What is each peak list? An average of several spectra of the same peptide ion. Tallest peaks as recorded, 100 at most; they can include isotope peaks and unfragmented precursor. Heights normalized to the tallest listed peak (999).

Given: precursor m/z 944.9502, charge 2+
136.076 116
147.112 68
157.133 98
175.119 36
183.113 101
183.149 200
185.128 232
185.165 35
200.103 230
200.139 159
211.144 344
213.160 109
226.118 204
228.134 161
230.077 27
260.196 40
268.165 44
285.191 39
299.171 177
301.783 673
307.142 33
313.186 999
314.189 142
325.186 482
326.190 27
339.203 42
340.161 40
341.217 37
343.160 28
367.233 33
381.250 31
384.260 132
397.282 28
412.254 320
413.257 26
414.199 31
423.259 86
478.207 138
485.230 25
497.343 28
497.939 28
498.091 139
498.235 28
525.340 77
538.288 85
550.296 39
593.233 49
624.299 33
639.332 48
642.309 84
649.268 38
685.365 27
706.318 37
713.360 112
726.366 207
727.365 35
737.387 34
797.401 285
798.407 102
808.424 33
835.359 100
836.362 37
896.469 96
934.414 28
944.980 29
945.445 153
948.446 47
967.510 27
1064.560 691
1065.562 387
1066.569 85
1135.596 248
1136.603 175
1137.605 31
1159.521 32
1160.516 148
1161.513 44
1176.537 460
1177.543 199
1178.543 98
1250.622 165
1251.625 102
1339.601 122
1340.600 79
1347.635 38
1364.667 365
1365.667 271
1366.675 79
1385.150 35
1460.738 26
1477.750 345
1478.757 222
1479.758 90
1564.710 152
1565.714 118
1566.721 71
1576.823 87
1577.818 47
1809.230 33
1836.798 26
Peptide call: PLNPQYPMIEIN[+0.9840]GNC[+57.0215]K
Assignment confidence: 99%
Could also be: none in contention
Elemental formula: C82H129N21O26S2
Calculated mass: 1887.8859 Da
Backbone bonds with an ion: 11 of 15
Residues whose order the peaks leave open: P1-L2, P4-Q5, P7-M8, G13-N14
Ion assignments: 325.186 b3 | 1176.537 y10 | 211.144 b2 | 183.149 a2 | 1177.543 y10 13C | 1564.710 y13 | 478.207 y4 | 1339.601 y11 | 1565.714 y13 13C | 136.076 immonium Y | 713.360 b6 | 835.359 y7 | 1178.543 y10 13C2 | 1340.600 y11 13C | 1566.721 y13 13C2 | 147.112 y1 | 593.233 y5 | 948.446 y8 | 340.161 int NPQ | 550.296 b5 | 706.318 y6 | 836.362 y7 13C | 307.142 y2 | 326.190 b3 13C | 685.365 a6

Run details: The sample analysed here came from Escherichia coli. Note that fragmentation was by HCD.